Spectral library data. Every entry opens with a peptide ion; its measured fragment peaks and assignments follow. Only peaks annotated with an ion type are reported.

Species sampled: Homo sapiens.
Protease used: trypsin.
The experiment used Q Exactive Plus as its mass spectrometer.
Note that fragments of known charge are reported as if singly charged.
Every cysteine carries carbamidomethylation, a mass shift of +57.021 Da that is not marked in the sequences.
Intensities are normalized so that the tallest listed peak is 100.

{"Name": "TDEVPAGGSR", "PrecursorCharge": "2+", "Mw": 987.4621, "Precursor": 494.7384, "mz": [102.055, 175.118, 189.087, 217.082, 245.078, 272.646, 318.128, 328.114, 344.148, 346.124, 376.194, 417.196, 445.194, 447.234, 544.284, 643.349, 772.396], "rel": [4, 1, 5, 21, 1, 9, 1, 2, 2, 43, 3, 4, 11, 2, 100, 9, 10], "ion": ["imm E", "y1", "a2", "b2", "internal-DE", "y6(2+)", "a3", "b3-18", "internal-DEV", "b3", "y4", "a4", "b4", "y5", "y6", "y7", "y8"]}
ID confidence: 0.99